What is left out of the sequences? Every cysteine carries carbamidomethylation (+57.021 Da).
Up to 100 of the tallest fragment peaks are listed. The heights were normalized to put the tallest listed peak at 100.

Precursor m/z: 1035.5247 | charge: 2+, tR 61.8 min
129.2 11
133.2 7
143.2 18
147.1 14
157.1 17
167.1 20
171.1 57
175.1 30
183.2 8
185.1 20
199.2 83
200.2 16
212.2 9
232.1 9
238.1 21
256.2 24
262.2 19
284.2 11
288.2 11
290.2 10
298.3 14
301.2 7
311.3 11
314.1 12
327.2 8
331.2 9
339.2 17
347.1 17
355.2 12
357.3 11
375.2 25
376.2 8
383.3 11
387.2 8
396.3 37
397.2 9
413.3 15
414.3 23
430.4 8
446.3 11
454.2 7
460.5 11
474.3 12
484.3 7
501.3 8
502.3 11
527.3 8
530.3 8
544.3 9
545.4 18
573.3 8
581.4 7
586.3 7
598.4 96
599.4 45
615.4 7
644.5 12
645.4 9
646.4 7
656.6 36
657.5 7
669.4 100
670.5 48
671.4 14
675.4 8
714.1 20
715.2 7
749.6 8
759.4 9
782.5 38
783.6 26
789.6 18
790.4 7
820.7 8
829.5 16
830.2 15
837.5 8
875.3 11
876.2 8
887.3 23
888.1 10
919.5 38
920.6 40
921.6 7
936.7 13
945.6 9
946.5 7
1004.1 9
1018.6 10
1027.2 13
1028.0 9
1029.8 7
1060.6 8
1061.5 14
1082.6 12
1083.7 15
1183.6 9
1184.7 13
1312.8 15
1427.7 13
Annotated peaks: y1 (175.1) | y2 (288.2) | y3 (387.2) | y4 (501.3) | y5 (598.4) | y6 (669.4) | y7 (782.5) | y8 (919.5) | y9 (1082.6) | y10 (1183.6) | y12^2 (656.6) | y13^2 (714.1) | y14^2 (749.6) | y15^2 (829.5) | y17^2 (936.7) | b2 (199.2) | b3 (298.3) | b4 (413.3) | b5 (573.3) | b7 (759.4) | y1-18 (157.1) | y4-17 (484.3) | y5-17 (581.4) | a2 (171.1) | b9 or y16^2 (887.3) | y5+i (599.4) | y6+i (670.5)
Candidates:
1. VVVDCAN[Deamidated]GATYHIAPNVLR 80%
Observed mass: 2069.035 Da

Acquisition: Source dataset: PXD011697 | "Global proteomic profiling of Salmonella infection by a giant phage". The sample comes from Salmonella phage SPN3US. Sample conditions: material: cells; medium: M9CA medium with glucose. Enzyme: trypsin. MS instrument: Orbitrap Fusion Lumos. Fragments were measured at unit resolution, so match them within 0.5 m/z.